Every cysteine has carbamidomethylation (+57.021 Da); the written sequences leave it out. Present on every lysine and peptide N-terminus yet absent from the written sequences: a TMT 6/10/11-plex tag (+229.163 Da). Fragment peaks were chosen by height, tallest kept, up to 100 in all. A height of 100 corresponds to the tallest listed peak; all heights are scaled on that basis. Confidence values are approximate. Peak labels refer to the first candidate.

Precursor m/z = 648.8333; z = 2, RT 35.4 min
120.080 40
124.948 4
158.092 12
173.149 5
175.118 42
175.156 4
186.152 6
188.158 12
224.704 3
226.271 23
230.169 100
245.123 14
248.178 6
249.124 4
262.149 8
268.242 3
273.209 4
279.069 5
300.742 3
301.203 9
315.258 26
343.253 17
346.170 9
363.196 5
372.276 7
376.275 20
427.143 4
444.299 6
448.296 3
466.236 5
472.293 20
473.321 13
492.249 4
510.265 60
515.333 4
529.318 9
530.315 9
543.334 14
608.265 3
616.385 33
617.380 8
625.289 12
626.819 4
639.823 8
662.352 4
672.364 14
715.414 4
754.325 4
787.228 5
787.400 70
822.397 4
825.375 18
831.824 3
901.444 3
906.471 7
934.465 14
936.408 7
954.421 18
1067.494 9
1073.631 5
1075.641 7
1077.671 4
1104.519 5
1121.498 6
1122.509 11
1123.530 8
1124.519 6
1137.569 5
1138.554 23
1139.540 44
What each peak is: 175.118 (y1+), 262.149 (y2+), 363.196 (y3+), 510.265 (y4+), 625.289 (y5+), 754.325 (y6+), 825.375 (y7+), 954.421 (y8+), 343.253 (b1+), 472.293 (b2+), 543.334 (b3+), 672.364 (b4+), 787.400 (b5+), 934.465 (b6+), 158.092 (y1-NH3+), 245.123 (y2-NH3+), 346.170 (y3-NH3+), 492.249 (y4-H2O+), 608.265 (y5-NH3+), 936.408 (y8-H2O+), 1104.519 (b8-H2O+), 315.258 (a1+), 444.299 (a2+), 515.333 (a3+), 906.471 (a6+), 639.823 (parent-H2O++), 249.124 (int. FT), 120.080 (imm(F)), 230.169 (tag ion)
Best match: IEAEDFTSR
Confidence in the match: secure
Modifications: only the fixed ones
Molecular formula: C53[13C]4H90N13[15N]O20
Error: -3.1 ppm
Share of listed intensity explained: 62%
Bond coverage: 8 of 8
Protein's organism: Homo sapiens
Order not shown by the fragments: none

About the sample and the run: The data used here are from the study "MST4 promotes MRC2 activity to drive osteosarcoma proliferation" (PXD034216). organism=Homo sapiens. Sample conditions: strain: SaOS-2; material: osteosarcoma cells; tmt mix: MST4 overexpression and empty vector control, three replicates each. Enzyme: trypsin. Peptides were fragmented with HCD and the spectra were recorded on Orbitrap Fusion.